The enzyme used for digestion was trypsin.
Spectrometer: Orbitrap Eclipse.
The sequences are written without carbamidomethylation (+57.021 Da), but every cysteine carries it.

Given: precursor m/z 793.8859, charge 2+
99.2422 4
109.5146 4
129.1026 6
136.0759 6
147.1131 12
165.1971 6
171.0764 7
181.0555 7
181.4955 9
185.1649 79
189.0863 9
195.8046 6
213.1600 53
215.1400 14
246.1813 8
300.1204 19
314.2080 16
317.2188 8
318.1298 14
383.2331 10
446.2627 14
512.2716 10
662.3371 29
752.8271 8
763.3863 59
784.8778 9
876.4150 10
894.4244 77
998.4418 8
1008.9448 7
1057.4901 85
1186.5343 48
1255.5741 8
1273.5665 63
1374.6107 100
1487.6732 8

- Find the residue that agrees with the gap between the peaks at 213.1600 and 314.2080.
  The residue matching the gap of 101.0480 is threonine (T), residue mass 101.0477.

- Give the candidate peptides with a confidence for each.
  1. VLTSEYMTSEEAVK (99%)

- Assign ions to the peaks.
  y1-H2O at 129.1026; imm Y at 136.0759; y1 at 147.1131; internal TS-H2O at 171.0764; a2 at 185.1649; internal TS at 189.0863; b2 at 213.1600; internal LT at 215.1400; y2 at 246.1813; internal TSE-H2O at 300.1204; b3 at 314.2080; y3 at 317.2188; internal TSE at 318.1298; b4-H2O at 383.2331; y4 at 446.2627; b5-H2O at 512.2716; y6 at 662.3371; y7 at 763.3863; prec-H2O++ at 784.8778; y8-H2O at 876.4150; y8 at 894.4244; y9 at 1057.4901; y10 at 1186.5343; y11 at 1273.5665; y12 at 1374.6107

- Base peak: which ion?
  What appears at m/z 1374.6107 is y12, namely the last 12 residues (TSEYMTSEEAVK), charge 1+.

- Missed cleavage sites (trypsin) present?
  Missed cleavages: none.

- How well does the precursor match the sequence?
  We calculate m/z 793.8845, so the error is +1.7 ppm.

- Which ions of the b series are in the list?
  b2 and b3.